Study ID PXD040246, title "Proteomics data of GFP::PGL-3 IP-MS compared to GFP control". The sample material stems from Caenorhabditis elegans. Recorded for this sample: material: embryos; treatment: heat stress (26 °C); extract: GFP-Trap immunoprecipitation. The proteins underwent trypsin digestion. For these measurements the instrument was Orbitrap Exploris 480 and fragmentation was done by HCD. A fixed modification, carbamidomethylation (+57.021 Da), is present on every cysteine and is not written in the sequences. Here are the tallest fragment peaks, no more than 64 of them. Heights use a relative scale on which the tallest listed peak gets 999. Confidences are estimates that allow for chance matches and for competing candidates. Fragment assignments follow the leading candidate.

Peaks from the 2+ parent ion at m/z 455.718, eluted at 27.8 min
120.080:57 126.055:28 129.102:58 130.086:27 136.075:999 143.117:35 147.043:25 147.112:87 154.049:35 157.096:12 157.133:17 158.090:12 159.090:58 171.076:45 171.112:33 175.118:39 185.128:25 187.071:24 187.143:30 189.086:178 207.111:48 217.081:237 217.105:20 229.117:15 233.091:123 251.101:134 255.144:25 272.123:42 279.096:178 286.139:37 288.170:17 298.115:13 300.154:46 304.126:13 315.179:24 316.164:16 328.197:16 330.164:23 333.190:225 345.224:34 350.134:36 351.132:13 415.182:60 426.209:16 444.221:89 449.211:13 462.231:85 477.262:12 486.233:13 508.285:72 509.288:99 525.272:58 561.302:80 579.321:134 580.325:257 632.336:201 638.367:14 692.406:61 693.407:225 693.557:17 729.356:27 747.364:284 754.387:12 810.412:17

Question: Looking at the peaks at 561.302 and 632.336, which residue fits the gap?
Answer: The observed gap, 71.034, agrees with the residue mass of alanine (A), 71.037.

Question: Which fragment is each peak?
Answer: 147.112 -> y1, 333.190 -> y2, 462.231 -> y3, 561.302 -> y4, 632.336 -> y5, 747.364 -> y6, 279.096 -> b2, 350.134 -> b3, 129.102 -> y1-H2O, 130.086 -> y1-NH3, 315.179 -> y2-H2O, 316.164 -> y2-NH3, 444.221 -> y3-H2O, 729.356 -> y6-H2O, 251.101 -> a2, 143.117 -> int AV-CO, 171.112 -> int AV, 187.071 -> int DA, 229.117 -> int VE, 286.139 -> int DAV, 300.154 -> int AVE, 415.182 -> int DAVE, 486.233 -> int AVEW, 136.075 -> immonium Y, 159.090 -> immonium W

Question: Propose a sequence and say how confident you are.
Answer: YDAVEWK 99%